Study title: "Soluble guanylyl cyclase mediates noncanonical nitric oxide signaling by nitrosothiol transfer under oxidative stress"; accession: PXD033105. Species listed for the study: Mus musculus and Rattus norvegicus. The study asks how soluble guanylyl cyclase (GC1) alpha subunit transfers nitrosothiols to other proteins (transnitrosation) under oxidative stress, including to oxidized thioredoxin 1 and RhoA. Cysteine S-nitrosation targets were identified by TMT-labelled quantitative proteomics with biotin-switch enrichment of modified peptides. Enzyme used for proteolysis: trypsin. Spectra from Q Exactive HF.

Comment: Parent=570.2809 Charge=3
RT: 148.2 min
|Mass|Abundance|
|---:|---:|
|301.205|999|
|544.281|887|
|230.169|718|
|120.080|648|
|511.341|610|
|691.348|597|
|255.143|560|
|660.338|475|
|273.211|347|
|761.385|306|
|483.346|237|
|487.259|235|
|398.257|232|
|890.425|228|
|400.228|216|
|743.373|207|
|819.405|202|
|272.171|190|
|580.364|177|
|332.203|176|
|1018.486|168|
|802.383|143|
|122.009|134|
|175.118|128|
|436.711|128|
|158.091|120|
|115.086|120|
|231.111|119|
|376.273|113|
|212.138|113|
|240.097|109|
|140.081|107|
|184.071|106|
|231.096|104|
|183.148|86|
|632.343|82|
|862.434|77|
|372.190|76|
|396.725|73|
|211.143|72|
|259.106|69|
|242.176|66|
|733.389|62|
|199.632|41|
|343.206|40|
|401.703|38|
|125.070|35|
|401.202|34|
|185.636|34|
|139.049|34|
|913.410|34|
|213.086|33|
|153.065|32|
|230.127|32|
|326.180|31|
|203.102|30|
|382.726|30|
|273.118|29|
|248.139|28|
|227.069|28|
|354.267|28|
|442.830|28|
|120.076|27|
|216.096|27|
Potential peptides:
1. [+229.1629]-APLC[+45.9877]TEQFGSGAPR	high, 99%
Calculated mass: 1707.8276 Da
Precursor error: -3.9 ppm
Backbone bonds with an ion: 13 of 13
Interpreted peaks:
- 175.118: y1
- 272.171: y2
- 343.206: y3
- 400.228: y4
- 487.259: y5
- 544.281: y6
- 691.348: y7
- 819.405: y8
- 301.205: b1
- 398.257: b2
- 511.341: b3
- 660.338: b4
- 761.385: b5
- 890.425: b6
- 1018.486: b7
- 158.091: y1-NH3
- 255.143: y2-NH3
- 326.180: y3-NH3
- 802.383: y8-NH3
- 401.202: y8-H2O(2+)
- 743.373: b5-H2O
- 273.211: a1
- 483.346: a3
- 632.343: a4
- 733.389: a5
- 862.434: a6
- 183.148: int. PL-CO
- 203.102: int. TE-CO
- 211.143: int. PL
- 213.086: int. TE-H2O
- 216.096: int. SGA
- 231.096: int. TE
- 273.118: int. GSGA
- 120.080: immonium F
- 230.169: cleaved tag